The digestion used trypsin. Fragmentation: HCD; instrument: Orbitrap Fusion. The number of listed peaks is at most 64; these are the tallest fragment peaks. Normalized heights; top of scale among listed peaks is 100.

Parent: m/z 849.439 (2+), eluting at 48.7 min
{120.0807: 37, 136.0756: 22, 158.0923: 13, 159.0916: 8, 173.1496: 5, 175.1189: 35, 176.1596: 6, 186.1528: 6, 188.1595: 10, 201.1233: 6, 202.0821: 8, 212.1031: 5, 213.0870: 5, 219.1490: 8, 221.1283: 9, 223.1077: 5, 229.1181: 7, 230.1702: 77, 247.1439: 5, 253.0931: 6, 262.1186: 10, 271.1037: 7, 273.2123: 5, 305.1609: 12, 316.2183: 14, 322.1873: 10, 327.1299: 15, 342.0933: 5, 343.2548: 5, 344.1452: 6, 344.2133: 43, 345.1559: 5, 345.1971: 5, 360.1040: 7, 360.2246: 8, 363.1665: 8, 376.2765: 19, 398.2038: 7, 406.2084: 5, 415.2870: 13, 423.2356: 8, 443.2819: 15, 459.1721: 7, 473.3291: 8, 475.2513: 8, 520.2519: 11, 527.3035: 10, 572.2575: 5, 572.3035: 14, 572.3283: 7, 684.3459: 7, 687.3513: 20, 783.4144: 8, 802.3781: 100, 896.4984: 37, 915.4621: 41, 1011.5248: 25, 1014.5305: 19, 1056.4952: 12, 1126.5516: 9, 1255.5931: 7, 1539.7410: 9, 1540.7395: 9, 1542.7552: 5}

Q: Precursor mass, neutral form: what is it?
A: M = (m/z − 1.00728) × 2 = 1696.863 Da.

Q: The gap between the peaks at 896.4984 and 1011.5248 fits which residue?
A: The peaks are 115.0264 apart, matching aspartate (D) with residue mass 115.0269.

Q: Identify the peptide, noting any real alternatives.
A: {"[+229.1629]-NVEDDIVFNTFR": "very strong"}

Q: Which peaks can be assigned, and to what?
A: y1 (175.1189), y2 (322.1873), y3 (423.2356), y5 (684.3459), y6 (783.4144), y7 (896.4984), y8 (1011.5248), y9 (1126.5516), y10 (1255.5931), b1 (344.2133), b2 (443.2819), b3 (572.3283), b4 (687.3513), b5 (802.3781), b6 (915.4621), b7 (1014.5305), y1-NH3 (158.0923), y2-NH3 (305.1609), y3-NH3 (406.2084), y4-NH3 (520.2519), a1 (316.2183), a2 (415.2870), internal VE-CO (201.1233), internal VF-CO (219.1490), internal VE (229.1181), internal VF (247.1439), internal FN (262.1186), internal EDD-H2O (342.0933), internal VED (344.1452), internal FNT-H2O (345.1559), internal EDD (360.1040), internal FNT (363.1665), internal VEDD (459.1721), internal DIVF (475.2513), F immonium (120.0807), cleaved tag (230.1702)

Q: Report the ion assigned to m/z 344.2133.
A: For m/z 344.2133, the assignment is b1: the first residue (N), charge 1+.

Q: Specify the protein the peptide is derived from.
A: Pro-MCH (Pmch, P14200), residues 32 to 43.